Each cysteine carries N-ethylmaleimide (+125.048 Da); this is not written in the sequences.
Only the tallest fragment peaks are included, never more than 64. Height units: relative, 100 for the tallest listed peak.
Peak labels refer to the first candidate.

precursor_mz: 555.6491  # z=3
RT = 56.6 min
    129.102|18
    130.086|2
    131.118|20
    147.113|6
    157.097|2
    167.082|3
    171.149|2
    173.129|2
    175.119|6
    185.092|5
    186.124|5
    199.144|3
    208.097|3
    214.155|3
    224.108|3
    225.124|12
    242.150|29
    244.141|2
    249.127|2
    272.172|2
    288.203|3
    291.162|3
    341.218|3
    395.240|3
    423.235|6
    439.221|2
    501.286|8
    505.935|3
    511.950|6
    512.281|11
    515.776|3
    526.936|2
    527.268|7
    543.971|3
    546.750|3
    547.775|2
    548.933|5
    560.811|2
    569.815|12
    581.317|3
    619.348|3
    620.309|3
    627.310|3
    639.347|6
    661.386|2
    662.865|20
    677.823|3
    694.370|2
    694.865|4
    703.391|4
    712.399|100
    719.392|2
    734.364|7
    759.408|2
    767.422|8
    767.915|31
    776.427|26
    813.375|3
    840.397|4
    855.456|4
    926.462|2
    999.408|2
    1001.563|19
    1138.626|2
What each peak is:
m/z 147.113: y1
m/z 661.386: y6
m/z 1001.563: y9
m/z 501.286: y9^2
m/z 1138.626: y10
m/z 569.815: y10^2
m/z 619.348: y11^2
m/z 662.865: y12^2
m/z 712.399: y13^2
m/z 242.150: b2
m/z 341.218: b3
m/z 129.102: y1-H2O
m/z 130.086: y1-NH3
m/z 560.811: y10-H2O^2
m/z 703.391: y13-H2O^2
m/z 767.422: y14-H2O^2
m/z 767.915: y14-NH3^2
m/z 225.124: b2-NH3
m/z 214.155: a2
m/z 186.124: internal GK
m/z 423.235: internal VSVH
Best candidate: IQVSVHPKDESLGKK - almost certain
Chemical formula: C73H125N21O23
Error: -0.1 ppm
Share of listed intensity explained: 61%
Bonds covered: 7 of 14
From protein: Bifunctional glutamate/proline--tRNA ligase (GluProRS, P28668)
Protein positions: 534-548
Neutral mass: 1663.925 Da

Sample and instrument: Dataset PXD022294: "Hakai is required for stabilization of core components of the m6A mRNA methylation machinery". Organism(s): Drosophila melanogaster. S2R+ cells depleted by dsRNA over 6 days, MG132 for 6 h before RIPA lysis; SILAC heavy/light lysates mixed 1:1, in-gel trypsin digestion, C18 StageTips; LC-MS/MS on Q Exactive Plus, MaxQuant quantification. The sample: strain: S2R+; material: cells; genotype: control knockdown (lacZ dsRNA). The digest was prepared with trypsin. The mass spectrometer used was Q Exactive Plus, with HCD as the fragmentation method.